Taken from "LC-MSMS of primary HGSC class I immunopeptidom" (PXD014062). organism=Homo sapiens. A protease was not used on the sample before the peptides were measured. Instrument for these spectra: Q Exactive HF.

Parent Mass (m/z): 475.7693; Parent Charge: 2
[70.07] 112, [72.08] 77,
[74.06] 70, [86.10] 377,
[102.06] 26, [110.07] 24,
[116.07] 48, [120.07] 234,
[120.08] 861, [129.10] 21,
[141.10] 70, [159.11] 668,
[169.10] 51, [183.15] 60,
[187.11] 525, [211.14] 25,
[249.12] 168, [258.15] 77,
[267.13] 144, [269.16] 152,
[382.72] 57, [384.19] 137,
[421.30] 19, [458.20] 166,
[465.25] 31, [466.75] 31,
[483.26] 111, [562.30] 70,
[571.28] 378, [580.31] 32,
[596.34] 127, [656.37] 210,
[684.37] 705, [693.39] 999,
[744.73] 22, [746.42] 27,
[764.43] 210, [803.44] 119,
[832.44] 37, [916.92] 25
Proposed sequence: SVAPLVDHL
Confidence: secure
Modified residues: none | Formula: C43H71N11O13 | Calculated monoisotopic mass: 949.5233 Da | Bonds covered: 6 of 8 | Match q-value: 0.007 | From protein: Transmembrane protein 156 (TMEM156, Q8N614) | Position in protein: 144-152 | Species: Homo sapiens | Order not fixed by the main ion series: S1-V2, H8-L9
Identified fragments:
269.16: y2+
384.19: y3+
483.26: y4+
596.34: y5+
693.39: y6+
764.43: y7+
382.72: y7++
187.11: b2+
258.15: b3+
465.25: y4-H2O+
746.42: y7-H2O+
169.10: b2-H2O+
159.11: a2+
183.15: internal PL-CO
211.14: internal PL
562.30: internal PLVDH
70.07: immonium P
72.08: immonium V
86.10: immonium L/I
110.07: immonium H